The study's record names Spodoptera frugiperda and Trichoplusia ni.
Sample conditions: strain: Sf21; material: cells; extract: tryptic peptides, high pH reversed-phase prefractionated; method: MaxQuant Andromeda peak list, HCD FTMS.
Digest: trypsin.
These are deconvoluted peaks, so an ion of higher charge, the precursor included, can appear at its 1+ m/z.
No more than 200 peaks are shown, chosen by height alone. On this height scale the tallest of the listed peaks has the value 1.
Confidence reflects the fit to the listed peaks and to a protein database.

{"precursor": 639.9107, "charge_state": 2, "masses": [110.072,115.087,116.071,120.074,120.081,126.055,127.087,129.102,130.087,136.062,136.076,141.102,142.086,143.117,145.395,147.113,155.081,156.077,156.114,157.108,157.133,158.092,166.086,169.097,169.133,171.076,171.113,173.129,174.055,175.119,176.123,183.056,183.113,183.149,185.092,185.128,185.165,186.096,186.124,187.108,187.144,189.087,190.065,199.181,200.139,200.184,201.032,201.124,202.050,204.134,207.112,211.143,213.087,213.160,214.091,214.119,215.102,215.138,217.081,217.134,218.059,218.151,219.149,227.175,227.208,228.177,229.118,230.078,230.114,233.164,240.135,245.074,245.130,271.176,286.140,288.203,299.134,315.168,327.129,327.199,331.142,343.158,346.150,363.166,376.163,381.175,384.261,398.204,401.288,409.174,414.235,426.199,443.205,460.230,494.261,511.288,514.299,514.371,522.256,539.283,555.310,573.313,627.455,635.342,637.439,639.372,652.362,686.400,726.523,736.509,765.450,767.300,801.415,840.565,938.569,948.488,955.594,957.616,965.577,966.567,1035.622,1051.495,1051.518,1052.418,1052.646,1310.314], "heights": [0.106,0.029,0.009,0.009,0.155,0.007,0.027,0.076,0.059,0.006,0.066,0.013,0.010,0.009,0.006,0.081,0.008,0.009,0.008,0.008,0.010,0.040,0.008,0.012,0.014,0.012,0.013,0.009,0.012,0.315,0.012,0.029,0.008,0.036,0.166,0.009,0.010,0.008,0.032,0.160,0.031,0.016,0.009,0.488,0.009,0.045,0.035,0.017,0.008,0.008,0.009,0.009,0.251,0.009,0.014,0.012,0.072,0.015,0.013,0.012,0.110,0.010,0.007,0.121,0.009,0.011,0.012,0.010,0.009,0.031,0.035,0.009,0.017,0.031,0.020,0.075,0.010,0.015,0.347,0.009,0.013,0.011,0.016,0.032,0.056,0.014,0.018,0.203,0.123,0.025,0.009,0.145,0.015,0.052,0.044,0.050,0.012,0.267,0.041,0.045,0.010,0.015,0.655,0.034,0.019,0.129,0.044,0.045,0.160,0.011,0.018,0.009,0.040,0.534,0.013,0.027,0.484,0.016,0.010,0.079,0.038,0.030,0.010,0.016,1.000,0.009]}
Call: LLPDNVLLLIR 55%; else LIPDNVLLLIR 45%
The I/L forms fit the peaks equally well.
Assigned peaks, taking the likeliest candidate: y(1)-H2O at 157.108, y(1)-NH3 at 158.092, y(1) at 175.119, y(1)+i at 176.123, internal-LP-CO at 183.149, internal-PD-CO at 185.092, internal-VL-CO at 185.165, internal-PD-CO+i at 186.096, internal-NV-CO at 186.124, a(2) at 199.181, a(2)+i at 200.184, internal-LP at 211.143, internal-PD at 213.087, internal-VL at 213.160, internal-PD+i at 214.091, internal-NV at 214.119, b(2) at 227.175, b(2)+i at 228.177, internal-DN at 230.078, y(2)-NH3 at 271.176, y(2) at 288.203, internal-PDN at 327.129, y(3)-NH3 at 384.261, y(3) at 401.288, internal-PDNV at 426.199, y(4) at 514.371, internal-PDNVL at 539.283, y(5) at 627.455, b(6)-NH3 at 635.342, b(6) at 652.362, y(6) at 726.523, b(7) at 765.450, y(7) at 840.565, y(8)-NH3 at 938.569, y(8) at 955.594, y(9)-NH3 at 1035.622, y(9) at 1052.646